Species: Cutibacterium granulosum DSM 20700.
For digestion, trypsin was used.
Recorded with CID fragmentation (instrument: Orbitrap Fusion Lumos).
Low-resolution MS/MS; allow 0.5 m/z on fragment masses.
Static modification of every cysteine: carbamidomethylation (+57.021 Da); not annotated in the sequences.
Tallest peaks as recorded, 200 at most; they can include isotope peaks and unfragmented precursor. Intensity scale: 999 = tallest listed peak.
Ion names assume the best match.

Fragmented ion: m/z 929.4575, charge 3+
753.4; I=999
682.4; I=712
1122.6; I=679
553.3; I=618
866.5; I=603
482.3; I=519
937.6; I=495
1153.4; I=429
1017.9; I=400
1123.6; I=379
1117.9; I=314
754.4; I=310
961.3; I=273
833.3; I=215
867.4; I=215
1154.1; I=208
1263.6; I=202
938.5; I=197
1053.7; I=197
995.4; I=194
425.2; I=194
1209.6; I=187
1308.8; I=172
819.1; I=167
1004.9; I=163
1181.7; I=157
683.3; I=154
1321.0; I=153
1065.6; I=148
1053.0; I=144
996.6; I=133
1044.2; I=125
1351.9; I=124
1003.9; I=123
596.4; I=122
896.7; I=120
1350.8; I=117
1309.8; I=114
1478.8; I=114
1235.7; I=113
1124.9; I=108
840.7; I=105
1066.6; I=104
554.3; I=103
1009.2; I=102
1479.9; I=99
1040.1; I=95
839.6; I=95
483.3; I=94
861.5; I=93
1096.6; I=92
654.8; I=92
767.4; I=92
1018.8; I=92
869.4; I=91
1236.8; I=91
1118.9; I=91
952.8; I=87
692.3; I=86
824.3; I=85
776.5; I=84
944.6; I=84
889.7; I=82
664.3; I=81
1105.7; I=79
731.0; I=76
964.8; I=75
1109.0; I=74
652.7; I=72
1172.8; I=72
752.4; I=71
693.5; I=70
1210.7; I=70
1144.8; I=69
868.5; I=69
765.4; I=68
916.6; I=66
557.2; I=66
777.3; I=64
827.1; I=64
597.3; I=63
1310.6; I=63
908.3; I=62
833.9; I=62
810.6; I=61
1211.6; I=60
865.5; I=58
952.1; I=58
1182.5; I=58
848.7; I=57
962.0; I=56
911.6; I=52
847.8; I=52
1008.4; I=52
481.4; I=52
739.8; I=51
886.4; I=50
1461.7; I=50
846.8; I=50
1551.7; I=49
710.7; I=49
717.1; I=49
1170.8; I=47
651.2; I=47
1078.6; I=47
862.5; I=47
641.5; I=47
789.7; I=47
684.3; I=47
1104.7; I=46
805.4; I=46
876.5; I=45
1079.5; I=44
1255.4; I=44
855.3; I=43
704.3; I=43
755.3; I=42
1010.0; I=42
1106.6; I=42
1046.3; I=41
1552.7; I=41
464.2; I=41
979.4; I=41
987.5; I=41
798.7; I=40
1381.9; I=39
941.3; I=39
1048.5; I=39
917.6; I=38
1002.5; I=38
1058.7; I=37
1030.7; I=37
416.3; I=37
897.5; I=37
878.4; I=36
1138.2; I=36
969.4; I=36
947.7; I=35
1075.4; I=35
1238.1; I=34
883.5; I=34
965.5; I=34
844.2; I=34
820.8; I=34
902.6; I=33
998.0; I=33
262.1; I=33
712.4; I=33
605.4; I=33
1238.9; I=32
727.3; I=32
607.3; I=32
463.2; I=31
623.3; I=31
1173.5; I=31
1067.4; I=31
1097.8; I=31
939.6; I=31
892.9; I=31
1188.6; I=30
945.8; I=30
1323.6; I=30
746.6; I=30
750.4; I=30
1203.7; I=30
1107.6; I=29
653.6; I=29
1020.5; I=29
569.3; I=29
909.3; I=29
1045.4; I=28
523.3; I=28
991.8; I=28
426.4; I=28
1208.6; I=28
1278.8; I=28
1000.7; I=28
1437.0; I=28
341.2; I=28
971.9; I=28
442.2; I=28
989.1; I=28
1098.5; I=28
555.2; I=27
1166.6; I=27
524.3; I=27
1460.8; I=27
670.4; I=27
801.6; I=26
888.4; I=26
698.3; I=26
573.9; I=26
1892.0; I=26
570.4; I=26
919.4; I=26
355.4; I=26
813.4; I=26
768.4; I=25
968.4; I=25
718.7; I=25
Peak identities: 262.1: y2 +DK, 425.2: y3 +Y, 482.3: y4 +G, 553.3: y5 +A, 682.4: y6 +E, 753.4: y7 +A, 866.5: y8 +L, 937.6: y9 +A, 1065.6: y10 +Q, 1122.6: y11 +G, 1235.7: y12 +L, 1350.8: y13 +D, 1478.8: y14 +Q, 896.7: y17++ +TLV, 995.4: b9, 1096.6: b10 +T, 1209.6: b11 +L, 1308.8: b12 +V, 654.8: b12++, 833.3: b15++ +QDL, 861.5: b16++ +G, 961.3: b18++ +QA, 1017.9: b19++ +L, 1053.0: b20++ +A, 1117.9: b21++ +E, 1153.4: b22++ +A, 1263.6: b24++ +GY, 1321.0: b25++ +D, 464.2: y4-H2O, 664.3: y6-H2O, 442.2: b4-H2O, 692.3: b6-H2O, 878.4: b8-H2O, 767.4: b14-H2O++, 1044.2: b20-H2O++, 776.5: b14++ or y22+++, 1181.7: b23++ or a11, 483.3: y4 isotope, 554.3: y5 isotope, 683.3: y6 isotope, 754.4: y7 isotope, 867.4: y8 isotope, 938.5: y9 isotope, 996.6: b9 isotope, 1066.6: y10 isotope, 1097.8: b10 isotope, 1123.6: y11 isotope, 1210.7: b11 isotope, 1236.8: y12 isotope, 1309.8: b12 isotope, 1351.9: y13 isotope, 1479.9: y14 isotope
Likeliest peptide: MN[Deamidated]VNHLDAVTLVQDLGQALAEAGYDK
Confidence: uncertain, 50%
Also possible: MNVN[Deamidated]HLDAVTLVQDLGQALAEAGYDK [outside chance, 35%]
The fragments leave the site open.
Protein: Triosephosphate isomerase (tpiA, U1GGV1)